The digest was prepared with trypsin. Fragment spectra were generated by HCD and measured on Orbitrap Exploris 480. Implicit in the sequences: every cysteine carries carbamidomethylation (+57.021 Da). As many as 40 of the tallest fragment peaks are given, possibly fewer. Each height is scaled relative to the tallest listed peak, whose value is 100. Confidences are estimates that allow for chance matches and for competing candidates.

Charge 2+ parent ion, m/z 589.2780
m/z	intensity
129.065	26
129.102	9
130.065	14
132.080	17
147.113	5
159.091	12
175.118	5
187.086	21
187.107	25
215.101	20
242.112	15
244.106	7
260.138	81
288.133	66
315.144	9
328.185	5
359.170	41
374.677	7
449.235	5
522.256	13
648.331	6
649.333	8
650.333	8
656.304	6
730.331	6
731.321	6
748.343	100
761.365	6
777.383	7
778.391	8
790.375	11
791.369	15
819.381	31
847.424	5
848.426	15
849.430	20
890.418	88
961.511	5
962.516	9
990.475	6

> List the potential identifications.
TWAAPESNSSK - 0.99

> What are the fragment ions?
y1-H2O at 129.102, y1 at 147.113, W immonium at 159.091, a2 at 260.138, b2 at 288.133, b3 at 359.170, y7 2+ at 374.677, y5 at 522.256, b6 at 656.304, y7-H2O at 730.331, y7-NH3 at 731.321, y7 at 748.343, y8 at 819.381, y9 at 890.418